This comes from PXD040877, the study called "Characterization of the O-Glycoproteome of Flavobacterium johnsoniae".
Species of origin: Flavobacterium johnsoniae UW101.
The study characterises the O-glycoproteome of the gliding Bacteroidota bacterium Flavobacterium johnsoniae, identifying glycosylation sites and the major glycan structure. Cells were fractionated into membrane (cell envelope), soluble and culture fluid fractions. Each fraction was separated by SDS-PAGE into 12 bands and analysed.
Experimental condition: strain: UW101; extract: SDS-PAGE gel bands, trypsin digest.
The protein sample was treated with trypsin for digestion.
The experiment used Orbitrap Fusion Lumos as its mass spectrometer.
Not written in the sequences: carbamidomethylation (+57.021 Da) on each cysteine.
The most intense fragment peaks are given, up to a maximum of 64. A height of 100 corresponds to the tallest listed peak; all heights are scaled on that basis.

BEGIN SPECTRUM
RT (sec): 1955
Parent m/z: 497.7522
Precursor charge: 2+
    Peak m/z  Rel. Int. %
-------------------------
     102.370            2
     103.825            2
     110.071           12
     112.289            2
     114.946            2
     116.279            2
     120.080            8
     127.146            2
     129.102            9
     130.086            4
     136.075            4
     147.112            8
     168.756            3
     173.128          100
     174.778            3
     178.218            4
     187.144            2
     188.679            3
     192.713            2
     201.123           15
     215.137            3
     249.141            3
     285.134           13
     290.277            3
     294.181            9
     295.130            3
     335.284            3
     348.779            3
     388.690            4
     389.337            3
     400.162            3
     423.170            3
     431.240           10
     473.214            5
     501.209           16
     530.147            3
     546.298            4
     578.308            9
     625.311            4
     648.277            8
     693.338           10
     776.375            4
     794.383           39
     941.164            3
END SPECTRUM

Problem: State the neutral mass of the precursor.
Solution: 993.490 Da, found by subtracting 1.00728 from the m/z and multiplying the difference by 2.

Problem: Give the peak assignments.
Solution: {"a2": 173.13, "y6": 794.38, "TDFH internal": 501.21, "b2": 201.12, "FH internal": 285.13, "immonium H": 110.07, "y3": 431.24, "y5": 693.34, "y4": 578.31, "y2": 294.18, "y1-H2O": 129.10, "immonium F": 120.08, "y1": 147.11, "y1-NH3": 130.09, "y6-H2O++": 388.69, "y6-H2O": 776.38, "LT internal": 215.14, "DFH internal": 400.16, "LT-CO internal": 187.14}

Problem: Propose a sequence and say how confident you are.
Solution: SLTDFHFK
Match probability: 99%
Competing matches: n/a

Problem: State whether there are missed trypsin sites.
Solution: Zero.

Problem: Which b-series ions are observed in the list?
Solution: b2.